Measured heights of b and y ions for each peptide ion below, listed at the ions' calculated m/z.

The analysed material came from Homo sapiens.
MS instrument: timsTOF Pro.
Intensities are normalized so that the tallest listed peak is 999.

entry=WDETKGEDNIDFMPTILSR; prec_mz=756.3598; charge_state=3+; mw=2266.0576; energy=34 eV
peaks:
302.114[78] [b2]
343.713[173] [y6++]
375.235[120] [y3]
409.234[205] [y7++]
431.156[114] [b3]
488.319[30] [y4]
538.220[88] [b9++]
589.367[141] [y5]
594.762[131] [b10++]
652.276[219] [b11++]
653.845[14] [y11++]
660.299[78] [b5]
686.420[999] [y6]
717.320[165] [b6]
725.810[128] [b12++]
791.330[139] [b13++]
817.460[110] [y7]
846.363[142] [b7]
918.962[175] [y16++]
961.390[128] [b8]
964.528[118] [y8]
983.483[99] [y17++]
1003.464[93] [b17++]
1040.996[136] [y18++]
1075.433[53] [b9]
1079.555[162] [y9]
1188.517[99] [b10]
1303.544[91] [b11]
1450.612[32] [b12]

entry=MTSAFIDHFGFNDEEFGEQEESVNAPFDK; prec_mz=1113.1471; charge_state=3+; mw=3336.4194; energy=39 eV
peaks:
506.261[779] [y4]
577.298[427] [y5]
684.806[538] [b12++]
691.341[544] [y6]
877.441[999] [y8]
944.896[641] [b16++]
985.419[992] [y17++]
1037.928[469] [b18++]
1135.527[765] [y10]
1166.479[538] [b20++]
1263.585[289] [y11]
1416.590[296] [b25++]

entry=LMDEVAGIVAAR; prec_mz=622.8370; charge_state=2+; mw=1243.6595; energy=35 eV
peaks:
360.159[762] [b3]
489.201[683] [b4]
529.346[535] [y5]
586.367[859] [y6]
657.404[482] [y7]
756.473[999] [y8]
885.515[517] [y9]
1000.542[920] [y10]
1131.583[657] [y11]

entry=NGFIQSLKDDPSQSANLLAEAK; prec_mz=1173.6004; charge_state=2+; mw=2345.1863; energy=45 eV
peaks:
319.140[508] [b3]
418.230[999] [y4]
531.314[835] [y5]
560.283[442] [b5]
647.315[696] [b6]
758.441[934] [y7]
760.399[581] [b7]
916.510[761] [y9]
1003.521[418] [b9]
1044.568[655] [y10]
1118.548[287] [b10]
1228.653[156] [y12]
1586.802[172] [y15]

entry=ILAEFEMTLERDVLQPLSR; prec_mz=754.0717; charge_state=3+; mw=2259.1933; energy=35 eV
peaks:
427.255[653] [b4]
574.324[198] [b5]
713.430[673] [y6]
812.499[564] [y7]
834.407[643] [b7]
843.946[188] [y14++]
917.480[603] [y15++]
982.001[594] [y16++]
1017.520[811] [y17++]
1074.062[999] [y18++]

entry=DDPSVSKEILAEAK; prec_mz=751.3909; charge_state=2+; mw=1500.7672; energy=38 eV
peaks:
218.150[391] [y2]
328.114[242] [b3]
347.193[301] [y3]
415.146[387] [b4]
418.230[494] [y4]
514.214[460] [b5]
531.314[211] [y5]
601.246[239] [b6]
644.398[252] [y6]
773.440[491] [y7]
858.384[321] [b8]
901.535[263] [y8]
971.468[207] [b9]
988.567[999] [y9]
1084.552[190] [b10]
1087.636[280] [y10]
1155.589[62] [b11]
1174.668[218] [y11]
1284.632[159] [b12]
1355.669[104] [b13]

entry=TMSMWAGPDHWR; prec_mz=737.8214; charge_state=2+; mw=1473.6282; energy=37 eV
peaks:
320.127[999] [b3]
498.257[666] [y3]
637.247[692] [b5]
708.284[579] [b6]
710.337[675] [y5]
765.306[500] [b7]
767.358[990] [y6]
838.395[491] [y7]
1024.475[517] [y8]
1114.444[447] [b10]
1155.515[508] [y9]
1242.547[657] [y10]